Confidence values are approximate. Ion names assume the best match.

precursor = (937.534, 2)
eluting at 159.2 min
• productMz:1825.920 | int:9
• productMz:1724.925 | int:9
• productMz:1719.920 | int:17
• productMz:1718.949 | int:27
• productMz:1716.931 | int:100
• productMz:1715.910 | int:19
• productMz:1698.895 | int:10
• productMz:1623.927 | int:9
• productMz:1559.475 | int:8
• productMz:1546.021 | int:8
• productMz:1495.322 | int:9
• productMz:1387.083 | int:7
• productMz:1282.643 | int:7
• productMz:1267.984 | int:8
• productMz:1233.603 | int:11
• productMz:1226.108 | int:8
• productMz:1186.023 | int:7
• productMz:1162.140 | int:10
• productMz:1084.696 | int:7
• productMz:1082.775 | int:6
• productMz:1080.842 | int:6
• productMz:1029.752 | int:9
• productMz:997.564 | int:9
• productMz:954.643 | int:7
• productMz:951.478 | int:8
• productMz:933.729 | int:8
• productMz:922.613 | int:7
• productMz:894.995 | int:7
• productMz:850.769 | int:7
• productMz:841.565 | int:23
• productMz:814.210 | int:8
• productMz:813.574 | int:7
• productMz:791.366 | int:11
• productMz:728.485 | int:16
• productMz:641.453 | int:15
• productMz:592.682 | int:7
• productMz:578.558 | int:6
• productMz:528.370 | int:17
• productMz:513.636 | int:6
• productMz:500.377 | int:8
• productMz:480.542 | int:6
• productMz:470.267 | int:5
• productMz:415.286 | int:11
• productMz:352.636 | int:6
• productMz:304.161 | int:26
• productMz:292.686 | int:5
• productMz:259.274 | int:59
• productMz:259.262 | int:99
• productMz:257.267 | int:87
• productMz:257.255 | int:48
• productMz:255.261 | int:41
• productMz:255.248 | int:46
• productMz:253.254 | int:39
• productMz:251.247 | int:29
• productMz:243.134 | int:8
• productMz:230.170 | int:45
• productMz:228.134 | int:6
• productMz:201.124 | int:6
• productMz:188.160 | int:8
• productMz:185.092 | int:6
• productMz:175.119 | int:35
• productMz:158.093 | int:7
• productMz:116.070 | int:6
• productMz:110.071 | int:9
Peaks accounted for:
175.119 → y1
304.161 → y2
791.366 → y6
1233.603 → y10
415.286 → b2
528.370 → b3
641.453 → b4
728.485 → b5
841.565 → b6
954.643 → b7
158.093 → y1-NH3
500.377 → a3
813.574 → a6
230.170 → tag ion
ID: (tmt)-KGILSLLEMNLEER
Probability correct: 90%
Other candidates: -
Mods: a TMT 6/10/11-plex tag on the N-terminus
Formula: C79[13C]4H145N20[15N]O25S
Intensity explained: 21%
Bonds covered: 9 of 13
Taxon: Mytilus galloprovincialis

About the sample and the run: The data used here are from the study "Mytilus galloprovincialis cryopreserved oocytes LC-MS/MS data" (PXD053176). This one is from Mytilus galloprovincialis. Recorded for this sample: material: oocytes; multiplexed conditions: seawater control, DMSO 1.5 M, ethylene glycol 1.5 M, each cryoprotectant with flash freezing or monitored slow freezing; fraction: 5. Proteolysis: trypsin. Analysis was carried out on LTQ Orbitrap Elite.